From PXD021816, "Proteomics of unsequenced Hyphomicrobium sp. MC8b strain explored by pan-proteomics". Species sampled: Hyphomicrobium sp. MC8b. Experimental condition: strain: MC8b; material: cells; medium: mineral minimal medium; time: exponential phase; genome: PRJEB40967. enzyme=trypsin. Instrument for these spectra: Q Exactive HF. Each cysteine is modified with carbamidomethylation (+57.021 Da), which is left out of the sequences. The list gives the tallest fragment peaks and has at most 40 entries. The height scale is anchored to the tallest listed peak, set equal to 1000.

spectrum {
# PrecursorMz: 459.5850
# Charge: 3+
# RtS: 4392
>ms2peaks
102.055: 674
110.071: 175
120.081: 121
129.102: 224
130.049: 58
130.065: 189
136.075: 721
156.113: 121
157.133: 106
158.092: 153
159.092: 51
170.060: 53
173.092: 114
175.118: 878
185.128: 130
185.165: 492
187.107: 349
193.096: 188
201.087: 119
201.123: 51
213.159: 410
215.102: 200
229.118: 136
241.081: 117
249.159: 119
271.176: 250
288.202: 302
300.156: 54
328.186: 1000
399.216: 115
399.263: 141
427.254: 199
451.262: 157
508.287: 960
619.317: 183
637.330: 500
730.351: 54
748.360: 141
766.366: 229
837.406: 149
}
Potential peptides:
- VLDVLAEEGYIR (99%)
Modified residues: none | Formula: C62H101N15O20 | Calculated mass: 1375.7347 Da | Precursor error: -1.1 ppm | Explained intensity: 83% | Bond coverage: 10 of 11 | Neutral mass: 1375.733 Da | Order not fixed by the main ion series: V1-L2
What each peak is:
102.06  imm(E)
136.08  imm(Y)
157.13  int(LA-28)
158.09  y1-17
173.09  int(AE-28)
175.12  y1
185.13  int(LA)
185.17  a2
187.11  int(DV-28)
201.09  int(AE)
201.12  int(LD-28)
213.16  b2
215.10  int(DV)
229.12  int(LD)
271.18  y2-17
288.20  y2
328.19  b3
427.25  b4
451.26  y3
508.29  y4
619.32  y5-18
637.33  y5
748.36  y6-18
766.37  y6
837.41  y7